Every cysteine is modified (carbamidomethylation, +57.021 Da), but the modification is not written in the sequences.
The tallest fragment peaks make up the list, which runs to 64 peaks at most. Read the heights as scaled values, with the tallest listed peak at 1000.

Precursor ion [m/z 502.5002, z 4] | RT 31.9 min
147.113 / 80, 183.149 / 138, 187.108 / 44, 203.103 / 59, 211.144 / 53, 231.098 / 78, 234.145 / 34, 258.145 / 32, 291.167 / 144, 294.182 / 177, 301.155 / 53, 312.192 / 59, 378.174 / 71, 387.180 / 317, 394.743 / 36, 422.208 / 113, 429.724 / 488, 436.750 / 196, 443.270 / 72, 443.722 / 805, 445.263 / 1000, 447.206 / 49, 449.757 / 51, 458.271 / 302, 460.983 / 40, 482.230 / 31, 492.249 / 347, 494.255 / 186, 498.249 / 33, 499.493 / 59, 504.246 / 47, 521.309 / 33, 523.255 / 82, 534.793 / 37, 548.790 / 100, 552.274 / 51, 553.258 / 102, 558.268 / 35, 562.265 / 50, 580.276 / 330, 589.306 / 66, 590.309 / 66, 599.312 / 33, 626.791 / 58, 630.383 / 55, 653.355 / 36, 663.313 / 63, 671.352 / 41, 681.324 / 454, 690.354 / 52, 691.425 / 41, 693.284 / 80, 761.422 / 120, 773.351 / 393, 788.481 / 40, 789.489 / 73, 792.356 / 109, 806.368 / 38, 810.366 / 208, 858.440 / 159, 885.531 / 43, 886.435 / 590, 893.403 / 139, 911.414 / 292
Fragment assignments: 443.722 is b8++, 886.435 is b8, 681.324 is y7, 773.351 is b7, 492.249 is b9++, 580.276 is y6, 387.180 is b7++, 911.414 is y9, 810.366 is y8, 294.182 is internal PIT-H2O, 858.440 is a8, 291.167 is y3, 893.403 is y9-H2O, 183.149 is internal IP-CO, 422.208 is y4, 792.356 is y8-H2O, 548.790 is b10++, 523.255 is y5, 147.113 is y1, 231.098 is internal TE, 378.174 is b7-H2O++, 590.309 is b11-H2O++, 663.313 is y7-H2O, 312.192 is internal PIT, 203.103 is internal TE-CO, 211.144 is internal IP, 552.274 is y11-H2O++, 562.265 is y6-H2O, 447.206 is y9-H2O++, 234.145 is y2, 498.249 is p-NH3++++, 599.312 is b11++, 258.145 is internal SGI, 482.230 is b4
Top hit: MRHGFSGIPITETGTMGSK
Estimated confidence: 99%
Calculated monoisotopic mass: 2005.9714 Da
Error: +0.2 ppm
Matched intensity: 62%
Backbone bonds with an ion: 13 of 18
Taxon: Homo sapiens
Residues whose order the peaks leave open: M1-G4, F5-G7

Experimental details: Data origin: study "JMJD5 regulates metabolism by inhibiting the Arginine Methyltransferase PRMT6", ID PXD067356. The study's record names Homo sapiens and Mus musculus. Sample conditions: genotype: JMJD5 wild type. Digestion protease: trypsin. For these measurements the instrument was Orbitrap Fusion Lumos and fragmentation was done by HCD.